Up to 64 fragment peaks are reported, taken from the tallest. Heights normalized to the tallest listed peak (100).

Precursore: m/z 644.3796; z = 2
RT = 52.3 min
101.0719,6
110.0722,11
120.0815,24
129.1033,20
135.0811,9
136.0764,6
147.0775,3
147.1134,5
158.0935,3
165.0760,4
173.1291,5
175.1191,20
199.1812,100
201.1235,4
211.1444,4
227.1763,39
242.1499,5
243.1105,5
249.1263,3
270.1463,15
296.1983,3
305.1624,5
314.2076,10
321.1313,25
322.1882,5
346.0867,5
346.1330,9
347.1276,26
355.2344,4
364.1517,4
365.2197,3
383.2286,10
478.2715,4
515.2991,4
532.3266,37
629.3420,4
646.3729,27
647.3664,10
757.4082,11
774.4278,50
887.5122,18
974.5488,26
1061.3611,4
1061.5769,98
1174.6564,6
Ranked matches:
  LLSSIQNPIFR | 0.99
Mods: none
Calculated monoisotopic mass: 1286.7347 Da
Bond coverage: 9 of 10
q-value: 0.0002
Protein match: Glutathione S-transferase domain-containing protein (DDB_G0276899, Q86JB5)
Protein positions: 175-185
Species: Dictyostelium discoideum
Precursor neutral mass: 1286.745 Da
Peak annotations: 101.0719 (immonium Q) | 120.0815 (immonium F) | 158.0935 (y(1)-NH3) | 173.1291 (int. LS-CO) | 175.1191 (y(1)) | 199.1812 (a(2)) | 201.1235 (int. LS) | 211.1444 (int. PI) | 227.1763 (b(2)) | 242.1499 (int. IQ) | 243.1105 (int. QN) | 296.1983 (b(3)-H2O) | 305.1624 (y(2)-NH3) | 314.2076 (b(3)) | 322.1882 (y(2)) | 383.2286 (b(4)-H2O) | 515.2991 (y(4)-NH3) | 532.3266 (y(4)) | 629.3420 (y(5)-NH3) | 646.3729 (y(5)) | 757.4082 (y(6)-NH3) | 774.4278 (y(6)) | 887.5122 (y(7)) | 974.5488 (y(8)) | 1061.5769 (y(9)) | 1174.6564 (y(10))

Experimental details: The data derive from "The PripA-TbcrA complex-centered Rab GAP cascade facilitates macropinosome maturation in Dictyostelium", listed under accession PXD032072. The sample was obtained from Dictyostelium discoideum. Anti-GFP immunoprecipitation from cell lysates, SDS-PAGE, lane cut into three slices, in-gel trypsin digestion; Easy-nLC1000 C18 120 min gradient, Q Exactive top-15 DDA HCD. Digested with trypsin. Acquired on Q Exactive with HCD.